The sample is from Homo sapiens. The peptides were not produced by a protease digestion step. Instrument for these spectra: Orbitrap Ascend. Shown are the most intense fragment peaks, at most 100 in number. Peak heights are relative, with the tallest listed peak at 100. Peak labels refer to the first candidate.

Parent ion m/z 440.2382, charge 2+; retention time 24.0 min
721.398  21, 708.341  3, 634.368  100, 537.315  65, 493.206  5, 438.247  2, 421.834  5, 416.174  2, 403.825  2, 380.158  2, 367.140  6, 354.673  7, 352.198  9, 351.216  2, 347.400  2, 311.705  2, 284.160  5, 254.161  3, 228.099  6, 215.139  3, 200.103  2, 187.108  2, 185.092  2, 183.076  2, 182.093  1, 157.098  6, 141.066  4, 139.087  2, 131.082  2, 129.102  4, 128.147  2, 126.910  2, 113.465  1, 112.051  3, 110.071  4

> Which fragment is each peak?
131.082,a2
141.066,b2-18
157.098,internal SP-28
185.092,internal SP
187.108,y2
228.099,b3-18
254.161,internal PR
284.160,y3
351.216,internal PPR
352.198,y7-18^2
438.247,internal SPPR
537.315,y5
634.368,y6
721.398,y7

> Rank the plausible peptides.
GTSPPRPPA [0.99]

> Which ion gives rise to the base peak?
The peak at m/z 634.368 belongs to y6, i.e. the last 6 residues (PPRPPA), charge 1+.

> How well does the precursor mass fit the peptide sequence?
Taking 440.2378 as the calculated m/z, the error equals +0.9 ppm.